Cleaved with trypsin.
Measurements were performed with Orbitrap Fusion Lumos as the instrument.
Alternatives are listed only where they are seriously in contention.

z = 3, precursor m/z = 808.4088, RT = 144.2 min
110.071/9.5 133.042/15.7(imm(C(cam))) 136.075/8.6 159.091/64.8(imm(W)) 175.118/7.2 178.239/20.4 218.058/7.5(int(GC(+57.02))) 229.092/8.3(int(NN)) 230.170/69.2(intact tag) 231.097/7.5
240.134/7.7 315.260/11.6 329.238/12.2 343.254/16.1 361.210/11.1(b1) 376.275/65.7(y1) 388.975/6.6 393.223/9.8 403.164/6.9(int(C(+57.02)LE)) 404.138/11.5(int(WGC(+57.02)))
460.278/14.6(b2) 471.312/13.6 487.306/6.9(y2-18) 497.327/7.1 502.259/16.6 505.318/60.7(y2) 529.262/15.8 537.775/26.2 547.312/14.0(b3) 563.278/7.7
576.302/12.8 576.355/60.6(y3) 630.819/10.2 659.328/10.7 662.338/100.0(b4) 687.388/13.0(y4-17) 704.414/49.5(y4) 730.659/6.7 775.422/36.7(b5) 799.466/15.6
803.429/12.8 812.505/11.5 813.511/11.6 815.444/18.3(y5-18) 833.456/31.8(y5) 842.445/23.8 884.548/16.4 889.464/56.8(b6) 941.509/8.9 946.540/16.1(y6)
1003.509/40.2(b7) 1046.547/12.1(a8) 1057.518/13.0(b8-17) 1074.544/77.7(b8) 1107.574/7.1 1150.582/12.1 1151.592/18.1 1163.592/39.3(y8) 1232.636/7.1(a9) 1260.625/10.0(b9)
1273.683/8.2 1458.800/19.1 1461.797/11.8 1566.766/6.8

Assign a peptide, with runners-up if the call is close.
(+229.16)-MVSDINNAWGC(+57.02)LEQAEK(+229.16) (secure, 99%)

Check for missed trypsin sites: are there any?
The peptide contains none.

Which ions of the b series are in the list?
b1, b2, b3, b4, b5, b6, b7, b8 and b9.

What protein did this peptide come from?
Actinin alpha 1 (ACTN1, A0ABI8ADT8), residues 369 to 385.

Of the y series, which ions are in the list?
y1, y2, y3, y4, y5, y6 and y8.